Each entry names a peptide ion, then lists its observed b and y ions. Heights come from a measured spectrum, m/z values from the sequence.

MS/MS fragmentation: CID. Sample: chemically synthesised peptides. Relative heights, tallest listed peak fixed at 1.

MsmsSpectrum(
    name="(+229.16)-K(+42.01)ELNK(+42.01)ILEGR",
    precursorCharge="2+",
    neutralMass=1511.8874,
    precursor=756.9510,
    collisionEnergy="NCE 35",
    data=[
    (232.140,0.27,"y2"),
    (361.183,0.08,"y3"),
    (379.232,0.01,"y6^2+"),
    (400.276,0.41,"b1"),
    (463.779,1.00,"b5^2+"),
    (474.267,0.20,"y4"),
    (520.321,0.06,"b6^2+"),
    (529.318,0.64,"b2"),
    (576.863,0.01,"b7^2+"),
    (587.351,0.19,"y5"),
    (641.384,0.02,"b8^2+"),
    (642.402,0.26,"b3"),
    (871.500,0.27,"y7"),
    (926.551,0.70,"b5"),
    (984.584,0.57,"y8"),
    (1039.635,0.71,"b6"),
    (1113.626,0.70,"y9"),
    (1152.719,0.36,"b7"),
    (1281.762,0.60,"b8"),
    (1338.783,0.15,"b9")
]
)

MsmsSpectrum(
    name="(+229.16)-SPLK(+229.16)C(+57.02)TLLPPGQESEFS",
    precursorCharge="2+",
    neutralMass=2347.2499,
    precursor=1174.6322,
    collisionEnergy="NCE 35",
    data=[
    (686.425,0.03,"b8^2+"),
    (726.294,0.01,"y6"),
    (876.018,0.02,"b12^2+"),
    (880.368,0.04,"y8"),
    (884.597,0.03,"b4"),
    (940.539,0.04,"b13^2+"),
    (968.008,0.01,"y15^2+"),
    (977.421,1.00,"y9"),
    (984.055,0.01,"b14^2+"),
    (1016.535,0.01,"y16^2+"),
    (1048.577,0.08,"b15^2+"),
    (1090.505,0.04,"y10"),
    (1122.111,0.09,"b16^2+"),
    (1145.675,0.03,"b6"),
    (1258.759,0.19,"b7"),
    (1371.843,0.97,"b8"),
    (1468.896,0.01,"b9")
]
)

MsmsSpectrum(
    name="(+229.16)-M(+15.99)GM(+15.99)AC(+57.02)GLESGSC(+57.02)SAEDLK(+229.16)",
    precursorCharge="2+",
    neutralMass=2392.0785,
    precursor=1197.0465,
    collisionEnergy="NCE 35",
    data=[
    (489.360,1.00,"y2"),
    (604.387,0.17,"y3"),
    (1282.615,0.33,"y10"),
    (1904.733,0.33,"b16")
]
)

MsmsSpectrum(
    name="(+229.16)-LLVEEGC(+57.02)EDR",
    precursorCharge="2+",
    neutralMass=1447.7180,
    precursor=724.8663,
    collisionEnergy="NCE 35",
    data=[
    (290.146,0.29,"y2"),
    (343.254,0.55,"b1"),
    (419.188,0.03,"y3"),
    (456.338,0.63,"b2"),
    (555.407,0.55,"b3"),
    (579.219,0.05,"y4"),
    (636.241,1.00,"y5"),
    (684.449,0.76,"b4"),
    (765.283,0.53,"y6"),
    (813.492,0.94,"b5"),
    (870.513,0.20,"b6"),
    (894.326,0.44,"y7"),
    (993.394,0.70,"y8"),
    (1030.544,0.18,"b7"),
    (1106.478,0.83,"y9"),
    (1159.587,0.53,"b8"),
    (1274.614,0.78,"b9")
]
)

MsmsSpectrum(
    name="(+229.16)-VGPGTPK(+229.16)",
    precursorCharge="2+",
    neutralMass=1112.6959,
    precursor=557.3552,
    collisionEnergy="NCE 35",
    data=[
    (316.202,0.01,"y4^2+"),
    (329.239,0.51,"b1"),
    (364.729,0.01,"y5^2+"),
    (376.276,0.14,"y1"),
    (386.260,0.38,"b2"),
    (393.240,0.01,"y6^2+"),
    (473.328,0.80,"y2"),
    (483.313,0.03,"b3"),
    (540.334,0.15,"b4"),
    (574.376,0.08,"y3"),
    (631.398,0.09,"y4"),
    (641.382,0.32,"b5"),
    (728.450,0.46,"y5"),
    (738.435,0.02,"b6"),
    (785.472,1.00,"y6")
]
)

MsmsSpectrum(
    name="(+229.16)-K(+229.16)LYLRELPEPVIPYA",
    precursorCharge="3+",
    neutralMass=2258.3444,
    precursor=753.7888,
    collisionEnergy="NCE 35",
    data=[
    (350.171,0.08,"y3"),
    (350.760,0.01,"b2^2+"),
    (566.884,0.02,"b5^2+"),
    (687.947,0.01,"b7^2+"),
    (800.995,0.05,"b9^2+"),
    (885.472,0.01,"y8"),
    (899.056,0.17,"b11^2+"),
    (955.598,1.00,"b12^2+")
]
)

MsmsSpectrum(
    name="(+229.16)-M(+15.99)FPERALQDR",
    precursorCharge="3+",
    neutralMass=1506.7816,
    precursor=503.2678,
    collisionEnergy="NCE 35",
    data=[
    (175.119,0.37,"y1"),
    (266.148,0.01,"y4^2+"),
    (290.146,0.02,"y2"),
    (377.206,0.04,"b1"),
    (379.717,0.44,"y6^2+"),
    (418.204,0.07,"y3"),
    (444.238,0.02,"y7^2+"),
    (453.739,0.11,"b5^2+"),
    (489.257,0.06,"b6^2+"),
    (492.765,0.05,"y8^2+"),
    (524.274,0.13,"b2"),
    (531.289,0.10,"y4"),
    (545.799,0.10,"b7^2+"),
    (566.299,0.08,"y9^2+"),
    (602.326,0.15,"y5"),
    (609.829,0.12,"b8^2+"),
    (667.342,1.00,"b9^2+"),
    (750.369,0.09,"b4")
]
)

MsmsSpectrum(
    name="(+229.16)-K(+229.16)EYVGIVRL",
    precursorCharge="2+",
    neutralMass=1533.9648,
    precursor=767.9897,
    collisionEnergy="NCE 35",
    data=[
    (288.203,0.02,"y2"),
    (387.271,0.03,"y3"),
    (489.805,0.05,"b4^2+"),
    (500.355,0.02,"y4"),
    (518.316,0.23,"b5^2+"),
    (557.377,0.11,"y5"),
    (574.858,0.51,"b6^2+"),
    (587.428,0.16,"b1"),
    (624.392,0.37,"b7^2+"),
    (656.445,0.06,"y6"),
    (702.442,1.00,"b8^2+"),
    (716.471,0.37,"b2"),
    (819.509,0.46,"y7"),
    (879.534,0.12,"b3"),
    (948.551,0.22,"y8"),
    (978.602,0.13,"b4"),
    (1035.624,0.08,"b5"),
    (1148.708,0.14,"b6"),
    (1247.776,0.13,"b7")
]
)

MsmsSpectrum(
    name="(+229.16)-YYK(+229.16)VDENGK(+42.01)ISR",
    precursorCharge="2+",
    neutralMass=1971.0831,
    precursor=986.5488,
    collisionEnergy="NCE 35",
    data=[
    (375.235,0.01,"y3"),
    (393.234,0.06,"b1"),
    (480.741,0.02,"y8^2+"),
    (545.341,0.02,"y4"),
    (556.297,0.04,"b2"),
    (602.362,0.05,"y5"),
    (628.850,0.02,"b6^2+"),
    (685.871,0.03,"b7^2+"),
    (708.904,0.02,"y10^2+"),
    (714.382,0.13,"b8^2+"),
    (716.405,0.25,"y6"),
    (790.436,0.14,"y11^2+"),
    (799.435,0.26,"b9^2+"),
    (845.448,0.96,"y7"),
    (855.977,0.16,"b10^2+"),
    (899.493,0.12,"b11^2+"),
    (913.555,0.23,"b3"),
    (960.474,0.15,"y8"),
    (1012.623,0.10,"b4"),
    (1059.543,0.13,"y9"),
    (1127.650,1.00,"b5"),
    (1256.693,0.12,"b6"),
    (1370.736,0.05,"b7"),
    (1416.801,0.06,"y10"),
    (1427.757,0.02,"b8"),
    (1579.864,0.10,"y11"),
    (1597.863,0.03,"b9"),
    (1710.947,0.02,"b10"),
    (1797.979,0.06,"b11")
]
)

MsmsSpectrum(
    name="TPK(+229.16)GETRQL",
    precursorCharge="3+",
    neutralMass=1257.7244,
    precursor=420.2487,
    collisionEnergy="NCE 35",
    data=[
    (199.108,0.12,"b2"),
    (278.686,0.24,"b3^2+"),
    (307.197,0.09,"b4^2+"),
    (371.718,0.30,"b5^2+"),
    (416.262,0.02,"y3"),
    (500.293,0.06,"b7^2+"),
    (517.309,0.42,"y4"),
    (530.819,1.00,"y7^2+"),
    (556.366,0.03,"b3"),
    (564.322,0.11,"b8^2+"),
    (579.346,0.33,"y8^2+"),
    (646.352,0.08,"y5"),
    (703.373,0.30,"y6")
]
)

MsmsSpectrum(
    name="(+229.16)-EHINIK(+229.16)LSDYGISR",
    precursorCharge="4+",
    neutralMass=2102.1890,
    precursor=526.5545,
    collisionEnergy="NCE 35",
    data=[
    (175.119,0.01,"y1"),
    (248.639,0.05,"b2^2+"),
    (262.151,0.02,"y2"),
    (298.164,0.03,"y5^2+"),
    (305.182,0.10,"b3^2+"),
    (359.213,0.06,"b1"),
    (362.203,0.55,"b4^2+"),
    (375.235,0.04,"y3"),
    (399.193,1.00,"y7^2+"),
    (418.745,0.11,"b5^2+"),
    (432.257,0.21,"y4"),
    (436.280,0.46,"b7^3+"),
    (455.735,0.04,"y8^2+"),
    (460.940,0.01,"y10^3+"),
    (465.290,0.14,"b8^3+"),
    (496.272,0.68,"b2"),
    (498.954,0.05,"y11^3+"),
    (503.633,0.72,"b9^3+"),
    (536.649,0.03,"y12^3+"),
    (557.987,0.14,"b10^3+"),
    (576.994,0.09,"b11^3+"),
    (582.335,0.02,"y13^3+"),
    (595.320,0.33,"y5"),
    (597.374,0.09,"b6^2+"),
    (609.356,0.07,"b3"),
    (614.689,0.02,"b12^3+"),
    (634.364,0.46,"y9^2+"),
    (643.700,0.02,"b13^3+"),
    (653.916,0.03,"b7^2+"),
    (690.906,0.33,"y10^2+"),
    (697.432,0.03,"b8^2+"),
    (710.347,0.27,"y6"),
    (723.399,0.04,"b4"),
    (747.927,0.78,"y11^2+"),
    (754.945,0.07,"b9^2+"),
    (797.379,0.30,"y7"),
    (804.470,0.03,"y12^2+"),
    (864.988,0.02,"b11^2+"),
    (910.463,0.12,"y8")
]
)